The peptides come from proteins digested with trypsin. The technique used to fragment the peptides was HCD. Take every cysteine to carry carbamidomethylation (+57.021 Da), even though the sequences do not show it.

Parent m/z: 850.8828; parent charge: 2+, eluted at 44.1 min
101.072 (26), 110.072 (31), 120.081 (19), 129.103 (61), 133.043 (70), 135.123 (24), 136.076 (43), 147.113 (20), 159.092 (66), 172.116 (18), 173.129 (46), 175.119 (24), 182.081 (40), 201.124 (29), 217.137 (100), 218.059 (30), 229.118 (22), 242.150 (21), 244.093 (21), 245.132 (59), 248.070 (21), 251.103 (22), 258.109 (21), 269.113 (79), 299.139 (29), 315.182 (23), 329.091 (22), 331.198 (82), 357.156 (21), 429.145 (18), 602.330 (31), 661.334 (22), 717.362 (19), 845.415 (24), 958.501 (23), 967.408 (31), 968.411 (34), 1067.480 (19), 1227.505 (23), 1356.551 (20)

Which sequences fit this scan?
TSWKVDQLQEGCSY (very high, 99%)

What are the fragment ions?
182.08 is y1+ | 269.11 is y2+ | 429.15 is y3+ | 602.33 is b5+ | 717.36 is b6+ | 845.42 is b7+ | 958.50 is b8+ | 251.10 is y2-H2O+ | 357.16 is b3-H2O+ | 101.07 is Q immonium | 133.04 is C(cam) immonium | 136.08 is Y immonium | 159.09 is W immonium

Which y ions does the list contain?
y1, y2 and y3.

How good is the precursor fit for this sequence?
-0.1 ppm, based on a calculated m/z of 850.8829.